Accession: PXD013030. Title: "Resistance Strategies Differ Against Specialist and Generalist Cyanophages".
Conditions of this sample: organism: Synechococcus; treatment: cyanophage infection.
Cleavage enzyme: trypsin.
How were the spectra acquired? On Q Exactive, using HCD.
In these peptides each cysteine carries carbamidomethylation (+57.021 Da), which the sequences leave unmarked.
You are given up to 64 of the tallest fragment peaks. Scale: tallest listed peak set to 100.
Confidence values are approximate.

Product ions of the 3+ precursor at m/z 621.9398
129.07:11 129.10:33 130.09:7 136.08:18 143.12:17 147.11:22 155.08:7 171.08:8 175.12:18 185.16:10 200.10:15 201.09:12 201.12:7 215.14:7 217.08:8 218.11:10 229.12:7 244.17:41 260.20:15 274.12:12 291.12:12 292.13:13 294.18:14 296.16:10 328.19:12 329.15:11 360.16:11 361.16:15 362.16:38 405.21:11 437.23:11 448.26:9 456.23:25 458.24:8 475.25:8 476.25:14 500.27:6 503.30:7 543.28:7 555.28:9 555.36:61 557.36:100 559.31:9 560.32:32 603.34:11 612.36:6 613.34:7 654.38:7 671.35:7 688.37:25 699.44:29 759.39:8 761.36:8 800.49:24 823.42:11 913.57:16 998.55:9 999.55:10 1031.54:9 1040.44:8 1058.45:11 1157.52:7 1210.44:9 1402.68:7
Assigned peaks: y1 +R = 175.12 | y4 +SGH = 456.23 | y6 +VV = 654.38 | b10 = 1210.44 | y8-NH3 = 823.42 | imm. Y = 136.08
Best hit: GFM(ox)HQEDYDAVVSGHR, 60%
Neutral mass: 1862.798 Da